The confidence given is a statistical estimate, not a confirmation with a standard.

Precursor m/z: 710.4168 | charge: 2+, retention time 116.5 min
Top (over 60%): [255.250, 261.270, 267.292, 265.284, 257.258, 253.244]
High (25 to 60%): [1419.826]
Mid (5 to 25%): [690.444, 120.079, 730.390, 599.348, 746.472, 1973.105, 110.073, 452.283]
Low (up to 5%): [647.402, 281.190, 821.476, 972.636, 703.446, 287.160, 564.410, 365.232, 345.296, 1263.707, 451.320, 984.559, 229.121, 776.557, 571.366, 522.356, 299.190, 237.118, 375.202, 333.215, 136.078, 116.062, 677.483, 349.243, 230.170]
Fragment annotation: 451.320 y1 +K(+304.21); 522.356 y2 +A; 690.444 y4 +PA; 821.476 y5 +M; 452.283 b1 +(+304.21)-F; 599.348 b2 +F; 730.390 b3 +M; 1419.826 precursor; 120.079 Imm-F
Peptide: (+304.21)-FFMPAAK(+304.21)
ID confidence: 0.70

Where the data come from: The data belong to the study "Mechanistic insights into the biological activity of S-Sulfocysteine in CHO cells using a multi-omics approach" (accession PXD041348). The sample material stems from Cricetulus griseus. The digestion used trypsin. For these measurements the instrument was timsTOF Pro.